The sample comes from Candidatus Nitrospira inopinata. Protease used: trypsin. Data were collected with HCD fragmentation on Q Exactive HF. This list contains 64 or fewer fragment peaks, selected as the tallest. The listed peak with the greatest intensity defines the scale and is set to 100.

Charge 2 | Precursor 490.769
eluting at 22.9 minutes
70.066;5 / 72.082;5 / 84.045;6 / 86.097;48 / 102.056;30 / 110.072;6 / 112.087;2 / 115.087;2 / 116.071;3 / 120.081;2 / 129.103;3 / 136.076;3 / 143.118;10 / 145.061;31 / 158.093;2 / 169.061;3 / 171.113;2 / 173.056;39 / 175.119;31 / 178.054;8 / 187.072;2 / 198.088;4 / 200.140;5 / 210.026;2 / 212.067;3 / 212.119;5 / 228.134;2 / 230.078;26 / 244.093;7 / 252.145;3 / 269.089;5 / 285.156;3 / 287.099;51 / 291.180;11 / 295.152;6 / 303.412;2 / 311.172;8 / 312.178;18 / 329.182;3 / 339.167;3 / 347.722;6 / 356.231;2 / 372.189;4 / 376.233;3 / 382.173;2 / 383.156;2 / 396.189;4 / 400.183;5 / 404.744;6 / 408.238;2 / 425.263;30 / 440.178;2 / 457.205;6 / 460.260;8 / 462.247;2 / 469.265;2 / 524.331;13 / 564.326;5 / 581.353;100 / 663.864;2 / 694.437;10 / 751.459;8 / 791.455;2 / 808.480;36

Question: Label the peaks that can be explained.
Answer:
ion	m/z
y1 +R	175.119
y2 +H	312.178
y3 +I	425.263
y4 +V	524.331
y5 +G	581.353
y5++	291.180
y6 +I	694.437
y6++	347.722
y7 +G	751.459
y7++	376.233
y8 +G	808.480
y8++	404.744
b1 +(carb)-E	173.056
b2 +G	230.078
b3 +G	287.099
b4 +I	400.183
b5 +G	457.205
y1-NH3	158.093
y2-NH3	295.152
y3-NH3	408.238
y5-NH3	564.326
y8-NH3	791.455
b2-H2O	212.067
b3-H2O	269.089
b4-H2O	382.173
a1	145.061
a4	372.189
internal GI-CO	143.118
internal GI	171.113
internal GGI	228.134
internal GGIG	285.156
imm. V	72.082
imm. E-H2O	84.045
imm. L/I	86.097
imm. E	102.056
imm. H	110.072
imm. R-NH3	112.087

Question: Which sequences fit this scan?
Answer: (carb)-EGGIGVIHR
Estimated confidence: fairly confident

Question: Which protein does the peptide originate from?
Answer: Inosine-5'-monophosphate dehydrogenase (guaB, A0A0S4KYN7), residues 65 to 73.

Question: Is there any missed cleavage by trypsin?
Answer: No.